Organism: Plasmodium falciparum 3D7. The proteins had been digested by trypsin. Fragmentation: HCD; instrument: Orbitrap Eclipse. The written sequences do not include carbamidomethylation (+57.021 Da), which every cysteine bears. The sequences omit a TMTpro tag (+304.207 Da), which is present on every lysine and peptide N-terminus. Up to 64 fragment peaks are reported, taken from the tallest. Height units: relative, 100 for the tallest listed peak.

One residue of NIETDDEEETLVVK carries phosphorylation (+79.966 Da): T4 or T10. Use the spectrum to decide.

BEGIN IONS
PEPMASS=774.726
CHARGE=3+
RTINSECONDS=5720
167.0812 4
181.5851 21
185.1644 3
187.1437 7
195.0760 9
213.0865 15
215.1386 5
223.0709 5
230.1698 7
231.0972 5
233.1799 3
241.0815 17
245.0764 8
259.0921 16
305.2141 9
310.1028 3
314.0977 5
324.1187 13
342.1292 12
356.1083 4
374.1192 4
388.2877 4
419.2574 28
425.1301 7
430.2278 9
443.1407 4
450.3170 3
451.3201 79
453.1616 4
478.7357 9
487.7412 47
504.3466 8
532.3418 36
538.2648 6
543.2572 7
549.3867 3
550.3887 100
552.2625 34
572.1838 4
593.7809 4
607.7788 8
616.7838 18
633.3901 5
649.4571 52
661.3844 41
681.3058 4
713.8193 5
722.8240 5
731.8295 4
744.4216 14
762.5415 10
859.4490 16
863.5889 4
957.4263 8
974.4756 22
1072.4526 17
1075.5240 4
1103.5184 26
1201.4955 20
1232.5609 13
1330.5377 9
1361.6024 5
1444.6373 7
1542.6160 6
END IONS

T4 is the modified position, so the peptide reads NIET(ph)DDEEETLVVK. b6 at 1072.4526, b7 at 1201.4955 and b8 at 1330.5377 can be explained by T4 but not by T10.

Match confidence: 99%
Marked peaks:
m/z 187.14: TL-CO internal
m/z 213.09: ET-H2O internal
m/z 215.14: TL internal
m/z 231.10: ET internal
m/z 241.08: EE-H2O internal
m/z 245.08: DE internal
m/z 259.09: EE internal
m/z 305.21: intact tag
m/z 356.11: DEE-H2O internal
m/z 374.12: DEE internal
m/z 419.26: b1
m/z 451.32: y1
m/z 504.35: a2
m/z 532.34: b2
m/z 550.39: y2
m/z 633.39: a3
m/z 649.46: y3
m/z 661.38: b3
m/z 744.42: b4-H3PO4
m/z 762.54: y4
m/z 859.45: b5-H3PO4
m/z 863.59: y5
m/z 957.43: b5
m/z 974.48: b6-H3PO4
m/z 1072.45: b6
m/z 1103.52: b7-H3PO4
m/z 1201.50: b7
m/z 1232.56: b8-H3PO4
m/z 1330.54: b8
m/z 1361.60: b9-H3PO4
m/z 1542.62: b10-H2O